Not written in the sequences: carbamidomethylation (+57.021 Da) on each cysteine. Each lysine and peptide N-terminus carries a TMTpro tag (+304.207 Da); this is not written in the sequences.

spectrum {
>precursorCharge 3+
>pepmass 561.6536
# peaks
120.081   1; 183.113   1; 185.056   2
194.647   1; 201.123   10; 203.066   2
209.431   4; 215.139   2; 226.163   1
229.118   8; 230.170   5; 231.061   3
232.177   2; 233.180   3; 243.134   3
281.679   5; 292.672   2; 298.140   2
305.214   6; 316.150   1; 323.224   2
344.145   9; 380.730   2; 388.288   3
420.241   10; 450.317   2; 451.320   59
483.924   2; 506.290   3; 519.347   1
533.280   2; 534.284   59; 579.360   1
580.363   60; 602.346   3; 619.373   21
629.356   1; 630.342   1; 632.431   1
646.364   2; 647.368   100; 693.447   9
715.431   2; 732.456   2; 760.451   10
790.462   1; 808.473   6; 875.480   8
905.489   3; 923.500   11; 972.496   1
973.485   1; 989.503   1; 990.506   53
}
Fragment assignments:
y1 +K: 451.32
y1²⁺: 226.16
y2 +Q[+0.9840]: 580.36
y3 +L: 693.45
y4 +D: 808.47
y5 +D: 923.50
b1 +D: 420.24
b2 +N: 534.28
b3 +L: 647.37
b4 +L: 760.45
b5 +D: 875.48
b6 +D: 990.51
y4-H2O: 790.46
y5-H2O: 905.49
b3-H2O: 629.36
b3-NH3: 630.34
b6-H2O: 972.50
b6-NH3: 973.49
a2: 506.29
a3: 619.37
a4: 732.46
int(LD-CO): 201.12
int(DD-CO): 203.07
int(LQ[+0.9840]-CO): 215.14
int(LD): 229.12
int(DD): 231.06
int(LQ[+0.9840]): 243.13
int(LDD): 344.15
intact tag: 305.21
Possible peptides:
1. DNLLDDLQ[+0.9840]K | 99%
Modified residues: deamidation on Q8 | Molecular formula: C61[13C]14H125N13[15N]4O25 | Monoisotopic mass: 1681.9384 Da | Bond coverage: 8 of 8 | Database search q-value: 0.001 | Organism: Python bivittatus | Precursor neutral mass: 1681.939 Da

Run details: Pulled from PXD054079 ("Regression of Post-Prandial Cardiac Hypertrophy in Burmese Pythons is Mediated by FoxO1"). Sample species: Python bivittatus. Experimental condition: material: heart ventricle tissue; mixed: pooled feeding timepoints (TMT multiplex). Protease for the digest: trypsin. The instrument used was Q Exactive HF-X. Fragments with a clear isotope pattern were recalculated as singly charged ions.